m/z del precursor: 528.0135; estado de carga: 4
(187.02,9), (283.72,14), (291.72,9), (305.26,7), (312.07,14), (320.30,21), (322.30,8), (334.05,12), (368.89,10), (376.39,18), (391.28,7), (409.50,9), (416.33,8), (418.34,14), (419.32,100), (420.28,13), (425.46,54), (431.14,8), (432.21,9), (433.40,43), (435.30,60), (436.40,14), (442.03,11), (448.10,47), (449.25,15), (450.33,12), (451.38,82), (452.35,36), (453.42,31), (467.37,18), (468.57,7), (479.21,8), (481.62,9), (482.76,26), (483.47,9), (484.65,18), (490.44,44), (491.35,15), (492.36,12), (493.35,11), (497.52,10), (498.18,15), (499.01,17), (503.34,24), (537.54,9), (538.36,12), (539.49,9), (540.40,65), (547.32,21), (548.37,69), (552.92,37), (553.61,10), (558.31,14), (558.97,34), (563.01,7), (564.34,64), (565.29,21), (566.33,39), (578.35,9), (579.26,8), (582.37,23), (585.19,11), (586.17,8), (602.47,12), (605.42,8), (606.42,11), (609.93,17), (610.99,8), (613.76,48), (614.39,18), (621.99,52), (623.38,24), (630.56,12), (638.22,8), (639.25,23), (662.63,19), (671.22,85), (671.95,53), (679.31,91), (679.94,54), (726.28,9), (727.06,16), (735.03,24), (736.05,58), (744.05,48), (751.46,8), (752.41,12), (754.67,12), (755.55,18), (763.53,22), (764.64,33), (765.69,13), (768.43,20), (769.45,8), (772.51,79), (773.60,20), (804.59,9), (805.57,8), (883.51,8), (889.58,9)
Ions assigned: 391.28: a1, 419.32: b1, 420.28: b1 13C, 433.40: y1-18, 451.38: y1, 538.36: a2, 540.40: y6^2, 564.34: y2, 565.29: y2 13C, 566.33: b2, 605.42: b3-18, 621.99: y7^2, 623.38: b3, 679.31: y8^2, 744.05: y9^2, 752.41: b4, 772.51: y10^2
Candidate: [iTRAQ8plex]-NFGEDM[Dioxidation]DDERLK[iTRAQ8plex] (highly likely)
Elemental formula: C74[13C]14H141N23[15N]2O32S | Share of listed intensity explained: 32% | Backbone bonds with an ion: 8 of 11 | Protein: Polyadenylate-binding protein 1 (Pabpc1, Q9EPH8) | Measured neutral mass: 2108.025 Da | Residues the ladder does not order: D7-R10

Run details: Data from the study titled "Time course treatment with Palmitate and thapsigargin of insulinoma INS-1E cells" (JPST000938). The sample material stems from Rattus rattus. Experimental condition: material: INS-1E insulinoma cells; strain: INS-1E. Proteins were cut into peptides with trypsin. The mass spectrometer used was LTQ Orbitrap Velos, with CID as the fragmentation method. Fragments were measured at unit resolution, so match them within 0.5 m/z.